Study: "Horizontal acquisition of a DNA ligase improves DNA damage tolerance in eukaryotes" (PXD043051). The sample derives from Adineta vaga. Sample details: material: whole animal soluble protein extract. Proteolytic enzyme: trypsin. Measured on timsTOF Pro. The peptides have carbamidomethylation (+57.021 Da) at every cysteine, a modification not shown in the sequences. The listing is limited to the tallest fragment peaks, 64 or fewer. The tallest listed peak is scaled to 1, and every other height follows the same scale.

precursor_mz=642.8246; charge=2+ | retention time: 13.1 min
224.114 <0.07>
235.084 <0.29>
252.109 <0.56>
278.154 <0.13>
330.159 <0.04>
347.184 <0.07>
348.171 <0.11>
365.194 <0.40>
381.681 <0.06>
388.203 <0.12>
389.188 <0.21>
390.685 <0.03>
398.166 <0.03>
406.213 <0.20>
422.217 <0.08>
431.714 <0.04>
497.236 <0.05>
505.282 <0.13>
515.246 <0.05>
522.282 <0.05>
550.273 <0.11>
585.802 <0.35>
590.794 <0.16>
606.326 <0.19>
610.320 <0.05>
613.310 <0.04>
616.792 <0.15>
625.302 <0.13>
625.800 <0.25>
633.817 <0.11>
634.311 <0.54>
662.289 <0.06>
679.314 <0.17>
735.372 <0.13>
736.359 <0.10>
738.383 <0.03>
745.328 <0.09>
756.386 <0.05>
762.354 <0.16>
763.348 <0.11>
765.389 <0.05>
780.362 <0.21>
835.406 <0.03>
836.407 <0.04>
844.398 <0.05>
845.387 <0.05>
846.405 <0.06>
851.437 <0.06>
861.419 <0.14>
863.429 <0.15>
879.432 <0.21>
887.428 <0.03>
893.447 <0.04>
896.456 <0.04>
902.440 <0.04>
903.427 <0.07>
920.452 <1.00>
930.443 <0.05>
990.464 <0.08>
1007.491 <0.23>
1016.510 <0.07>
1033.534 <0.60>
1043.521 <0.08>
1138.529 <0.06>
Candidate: NHLGQETVQMK
Probability correct: 0.99
Other possibilities: none close
Modifications: none; Molecular formula: C53H89N17O18S; Calculated monoisotopic mass: 1283.6292 Da; Precursor error: +4.2 ppm; Explained intensity: 80%; Cleavages seen: 10 of 10; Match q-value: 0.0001; Residues whose order the peaks leave open: none
Ions assigned:
mz,ion
224.114,a2
235.084,b2-NH3
252.109,b2
278.154,y2
347.184,b3-H2O
348.171,b3-NH3
365.194,b3
381.681,b7-H2O 2+
388.203,y3-H2O
389.188,y3-NH3
390.685,b7 2+
406.213,y3
422.217,b4
505.282,y4
522.282,a5
550.273,b5
585.802,y10 2+
606.326,y5
633.817,precursor-H2O 2+
634.311,precursor-NH3 2+
662.289,b6-NH3
679.314,b6
735.372,y6
762.354,b7-H2O
780.362,b7
846.405,y7-NH3
851.437,a8
861.419,b8-H2O
863.429,y7
879.432,b8
902.440,y8-H2O
903.427,y8-NH3
920.452,y8
990.464,b9-NH3
1007.491,b9
1016.510,y9-NH3
1033.534,y9
1138.529,b10